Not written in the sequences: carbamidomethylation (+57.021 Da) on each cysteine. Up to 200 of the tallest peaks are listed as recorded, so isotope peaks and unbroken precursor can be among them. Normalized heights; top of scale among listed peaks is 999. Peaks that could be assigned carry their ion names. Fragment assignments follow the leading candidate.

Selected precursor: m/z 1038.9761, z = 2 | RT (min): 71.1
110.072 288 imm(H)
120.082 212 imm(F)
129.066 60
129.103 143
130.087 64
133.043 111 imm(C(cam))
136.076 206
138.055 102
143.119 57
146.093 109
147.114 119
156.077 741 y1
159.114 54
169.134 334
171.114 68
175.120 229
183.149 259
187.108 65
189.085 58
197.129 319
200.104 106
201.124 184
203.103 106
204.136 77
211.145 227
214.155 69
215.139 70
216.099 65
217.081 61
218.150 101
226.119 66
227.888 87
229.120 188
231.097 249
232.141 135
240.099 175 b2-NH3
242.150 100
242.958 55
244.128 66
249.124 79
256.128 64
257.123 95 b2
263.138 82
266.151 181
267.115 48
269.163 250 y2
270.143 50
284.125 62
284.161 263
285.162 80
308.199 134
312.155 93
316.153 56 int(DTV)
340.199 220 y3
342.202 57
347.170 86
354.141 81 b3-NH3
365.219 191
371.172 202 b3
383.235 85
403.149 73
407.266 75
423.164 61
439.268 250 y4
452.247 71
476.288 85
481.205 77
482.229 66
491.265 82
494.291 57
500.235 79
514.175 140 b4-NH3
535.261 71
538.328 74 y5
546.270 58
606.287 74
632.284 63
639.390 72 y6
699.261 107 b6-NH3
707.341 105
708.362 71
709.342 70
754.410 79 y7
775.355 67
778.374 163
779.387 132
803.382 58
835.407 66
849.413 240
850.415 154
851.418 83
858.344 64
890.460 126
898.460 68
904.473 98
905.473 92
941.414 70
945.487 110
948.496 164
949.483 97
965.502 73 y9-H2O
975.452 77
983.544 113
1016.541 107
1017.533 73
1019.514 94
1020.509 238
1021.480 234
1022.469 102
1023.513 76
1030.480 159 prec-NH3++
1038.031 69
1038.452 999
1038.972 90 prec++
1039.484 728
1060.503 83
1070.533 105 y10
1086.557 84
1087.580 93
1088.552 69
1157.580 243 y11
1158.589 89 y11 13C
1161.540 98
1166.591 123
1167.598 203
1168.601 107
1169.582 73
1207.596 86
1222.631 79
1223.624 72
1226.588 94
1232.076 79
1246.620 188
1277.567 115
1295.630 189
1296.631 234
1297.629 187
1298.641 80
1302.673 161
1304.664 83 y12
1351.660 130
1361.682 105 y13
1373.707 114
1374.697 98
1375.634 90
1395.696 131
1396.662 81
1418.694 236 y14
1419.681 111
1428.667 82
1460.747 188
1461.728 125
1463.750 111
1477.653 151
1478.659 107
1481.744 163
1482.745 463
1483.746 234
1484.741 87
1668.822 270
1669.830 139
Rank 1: QQNCQGGFSSTQDTVVALH
P(correct): 0.99
Modified residues: only the fixed ones
Formula: C85H133N27O32S
Monoisotopic mass: 2075.9331 Da
Explained intensity: 20%
Bond coverage: 14 of 18
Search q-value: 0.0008
From protein: Alpha-2-macroglobulin (A2M, Q7SIH1)
Protein positions: 1278-1296

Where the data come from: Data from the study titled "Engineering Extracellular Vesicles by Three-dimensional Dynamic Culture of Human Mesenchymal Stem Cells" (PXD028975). Species of origin: Homo sapiens. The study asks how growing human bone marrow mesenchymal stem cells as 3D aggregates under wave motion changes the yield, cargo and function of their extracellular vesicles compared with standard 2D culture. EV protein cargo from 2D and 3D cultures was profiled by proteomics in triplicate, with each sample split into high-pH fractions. The proteins underwent trypsin digestion. Instrument used: Q Exactive HF.